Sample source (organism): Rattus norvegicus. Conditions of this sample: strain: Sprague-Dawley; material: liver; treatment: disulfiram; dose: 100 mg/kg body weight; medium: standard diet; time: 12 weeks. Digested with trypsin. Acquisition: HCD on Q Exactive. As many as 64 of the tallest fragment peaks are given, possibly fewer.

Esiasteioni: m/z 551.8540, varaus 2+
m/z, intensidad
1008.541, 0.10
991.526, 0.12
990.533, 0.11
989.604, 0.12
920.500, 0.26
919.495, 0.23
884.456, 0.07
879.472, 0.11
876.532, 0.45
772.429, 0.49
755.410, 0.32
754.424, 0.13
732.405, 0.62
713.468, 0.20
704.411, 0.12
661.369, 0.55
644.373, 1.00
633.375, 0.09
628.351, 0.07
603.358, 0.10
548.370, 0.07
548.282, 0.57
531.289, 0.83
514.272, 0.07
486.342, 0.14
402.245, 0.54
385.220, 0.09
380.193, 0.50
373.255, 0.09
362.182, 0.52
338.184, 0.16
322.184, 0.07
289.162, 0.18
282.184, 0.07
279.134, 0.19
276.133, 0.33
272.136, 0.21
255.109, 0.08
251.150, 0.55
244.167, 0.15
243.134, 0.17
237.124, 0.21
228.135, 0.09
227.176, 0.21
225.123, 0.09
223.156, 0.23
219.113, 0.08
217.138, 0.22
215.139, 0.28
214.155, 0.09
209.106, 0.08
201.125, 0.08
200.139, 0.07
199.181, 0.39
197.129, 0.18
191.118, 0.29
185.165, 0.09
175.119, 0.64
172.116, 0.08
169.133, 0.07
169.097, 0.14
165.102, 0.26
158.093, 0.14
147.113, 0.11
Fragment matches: y1 = 175.119 | y3 = 373.255 | y4 = 486.342 | y6 = 713.468 | y7 = 876.532 | b2 = 227.176 | y1-NH3 = 158.093 | a2 = 199.181
Proposed peptide: ILYNLIVVR, probability 99%
PTMs: none | Molecular formula: C53H91N13O12 | Calculated mass: 1101.6910 Da | Precursor mass error: +2.2 ppm | Matched intensity: 15% | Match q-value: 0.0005 | From protein: Melanoregulin (Mreg, D4A9U9) | Location: 69-77 | Measured neutral mass: 1101.693 Da